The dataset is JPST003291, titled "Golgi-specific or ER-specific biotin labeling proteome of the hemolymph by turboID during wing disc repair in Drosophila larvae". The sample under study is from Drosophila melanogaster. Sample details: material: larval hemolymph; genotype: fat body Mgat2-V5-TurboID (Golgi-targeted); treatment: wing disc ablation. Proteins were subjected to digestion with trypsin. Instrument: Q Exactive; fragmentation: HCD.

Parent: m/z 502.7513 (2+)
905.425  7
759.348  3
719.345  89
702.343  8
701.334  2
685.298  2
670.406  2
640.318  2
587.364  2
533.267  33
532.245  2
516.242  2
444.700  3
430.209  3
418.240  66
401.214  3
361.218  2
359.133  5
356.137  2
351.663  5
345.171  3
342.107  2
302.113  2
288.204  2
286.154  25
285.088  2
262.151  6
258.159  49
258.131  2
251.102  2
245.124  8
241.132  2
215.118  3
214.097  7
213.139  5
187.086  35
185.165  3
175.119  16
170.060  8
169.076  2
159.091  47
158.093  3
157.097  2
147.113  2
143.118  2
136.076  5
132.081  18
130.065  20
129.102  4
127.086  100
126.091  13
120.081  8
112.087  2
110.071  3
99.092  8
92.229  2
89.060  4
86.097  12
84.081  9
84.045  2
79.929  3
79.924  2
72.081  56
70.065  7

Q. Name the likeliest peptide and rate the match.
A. VWWDGVSR
Confidence: 99%

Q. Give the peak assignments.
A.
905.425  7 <y7>
759.348  3 <none>
719.345  89 <y6>
702.343  8 <none>
701.334  2 <y6-H2O>
685.298  2 <none>
670.406  2 <none>
640.318  2 <none>
587.364  2 <none>
533.267  33 <y5>
532.245  2 <none>
516.242  2 <y5-NH3>
444.700  3 <y7-NH3++>
430.209  3 <none>
418.240  66 <y4>
401.214  3 <y4-NH3>
361.218  2 <y3>
359.133  5 <WDG internal>
356.137  2 <none>
351.663  5 <y6-NH3++>
345.171  3 <none>
342.107  2 <none>
302.113  2 <WD internal>
288.204  2 <none>
286.154  25 <b2>
285.088  2 <none>
262.151  6 <y2>
258.159  49 <a2>
258.131  2 <y5-H2O++>
251.102  2 <none>
245.124  8 <y2-NH3>
241.132  2 <none>
215.118  3 <none>
214.097  7 <none>
213.139  5 <none>
187.086  35 <none>
185.165  3 <none>
175.119  16 <y1>
170.060  8 <none>
169.076  2 <none>
159.091  47 <W immonium>
158.093  3 <y1-NH3>
157.097  2 <GV internal>
147.113  2 <none>
143.118  2 <none>
136.076  5 <none>
132.081  18 <none>
130.065  20 <none>
129.102  4 <GV-CO internal>
127.086  100 <none>
126.091  13 <none>
120.081  8 <none>
112.087  2 <R-NH3 immonium>
110.071  3 <none>
99.092  8 <none>
92.229  2 <none>
89.060  4 <none>
86.097  12 <none>
84.081  9 <none>
84.045  2 <none>
79.929  3 <none>
79.924  2 <none>
72.081  56 <V immonium>
70.065  7 <none>